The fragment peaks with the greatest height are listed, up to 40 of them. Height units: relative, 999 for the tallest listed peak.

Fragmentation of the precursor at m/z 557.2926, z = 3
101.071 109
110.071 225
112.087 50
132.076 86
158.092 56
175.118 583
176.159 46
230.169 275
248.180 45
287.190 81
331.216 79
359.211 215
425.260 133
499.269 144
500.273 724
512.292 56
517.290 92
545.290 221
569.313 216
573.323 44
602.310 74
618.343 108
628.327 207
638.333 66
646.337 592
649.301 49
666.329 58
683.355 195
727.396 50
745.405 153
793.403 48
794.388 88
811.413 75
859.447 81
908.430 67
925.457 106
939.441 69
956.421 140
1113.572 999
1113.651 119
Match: [TMT6plex]-EWTVNQNGSHIR (very strong)
Mods: a TMT 6/10/11-plex tag on the N-terminus | Calculated mass: 1668.8535 Da | Precursor error: +1.5 ppm | Share of listed intensity explained: 61% | Bonds covered: 10 of 11 | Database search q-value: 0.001 | Protein match: Large ribosomal subunit protein mL38 (NEMVEDRAFT_v1g128450, A7SR64) | Species: Nematostella vectensis | Observed mass: 1668.856 Da
Identified fragments: y1+ = 175.118, y3+ = 425.260, y4+ = 512.292, y5+ = 569.313, y6+ = 683.355, y7+ = 811.413, y8+ = 925.457, b1+ = 359.211, b2+ = 545.290, b3+ = 646.337, b4+ = 745.405, b5+ = 859.447, y1-NH3+ = 158.092, y6-NH3+ = 666.329, y7-H2O+ = 793.403, y7-NH3+ = 794.388, y8-NH3+ = 908.430, b3-H2O+ = 628.327, b4-H2O+ = 727.396, a1+ = 331.216, a2+ = 517.290, a3+ = 618.343, imm(Q) = 101.071, imm(H) = 110.071, imm(R-NH3) = 112.087, tag ion = 230.169

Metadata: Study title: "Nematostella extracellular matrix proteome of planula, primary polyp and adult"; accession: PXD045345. Species of origin: Nematostella vectensis. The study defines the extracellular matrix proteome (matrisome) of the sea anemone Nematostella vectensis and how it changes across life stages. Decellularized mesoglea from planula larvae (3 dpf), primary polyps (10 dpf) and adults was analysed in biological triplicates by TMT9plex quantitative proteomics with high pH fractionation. Experimental condition: material: decellularized mesoglea (extracellular matrix). Proteolysis: trypsin. The peptides were measured on Q Exactive.